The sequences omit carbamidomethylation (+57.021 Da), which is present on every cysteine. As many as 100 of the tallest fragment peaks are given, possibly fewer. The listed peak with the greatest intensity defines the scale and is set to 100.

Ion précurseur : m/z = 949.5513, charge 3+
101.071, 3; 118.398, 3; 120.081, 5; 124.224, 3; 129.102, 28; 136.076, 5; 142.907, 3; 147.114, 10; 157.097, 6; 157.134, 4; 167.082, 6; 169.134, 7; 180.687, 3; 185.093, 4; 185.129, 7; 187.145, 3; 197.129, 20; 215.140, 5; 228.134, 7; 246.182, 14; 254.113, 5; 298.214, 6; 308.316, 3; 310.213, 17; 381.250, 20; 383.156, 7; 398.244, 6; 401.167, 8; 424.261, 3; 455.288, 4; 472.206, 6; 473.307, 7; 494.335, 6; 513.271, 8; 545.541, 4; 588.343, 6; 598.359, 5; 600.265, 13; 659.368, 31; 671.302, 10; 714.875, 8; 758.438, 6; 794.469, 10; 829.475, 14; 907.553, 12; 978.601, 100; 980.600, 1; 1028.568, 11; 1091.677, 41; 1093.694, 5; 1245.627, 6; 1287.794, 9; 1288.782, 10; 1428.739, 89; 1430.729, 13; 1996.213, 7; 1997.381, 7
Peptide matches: {"IKELNPVIALLTLPSSEAQAVADNIVK": "99%"}
Chemical formula: C128H220N32O40
Error: +5.5 ppm
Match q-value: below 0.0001
Neutral mass: 2845.632 Da
Marked peaks: 147.114 y1, 246.182 y2, 473.307 y4, 588.343 y5, 659.368 y6, 758.438 y7, 829.475 y8, 1028.568 y10, 1428.739 y14, 714.875 y14^2, 598.359 b5, 794.469 b7, 907.553 b8, 978.601 b9, 1091.677 b10, 129.102 y1-18, 1287.794 b12-18, 1288.782 b12-17, 157.097 int(PS-28), 157.134 int(IA-28), 167.082 int(PS-18), 169.134 int(PV-28), 185.093 int(PS), 185.129 int(IA), 187.145 int(LT-28), 197.129 int(PV), 215.140 int(LT), 228.134 int(LN), 298.214 int(IAL), 310.213 int(PVI), 381.250 int(PVIA), 401.167 int(PSSE), 472.206 int(PSSEA), 494.335 int(PVIAL), 600.265 int(PSSEAQ), 101.071 imm Q

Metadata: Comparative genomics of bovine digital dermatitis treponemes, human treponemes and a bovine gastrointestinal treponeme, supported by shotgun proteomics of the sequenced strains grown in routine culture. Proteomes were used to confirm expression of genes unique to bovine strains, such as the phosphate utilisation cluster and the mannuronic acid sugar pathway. Experimental condition: material: cell pellet. The peptides result from digestion with trypsin. Analysis was carried out on Q Exactive.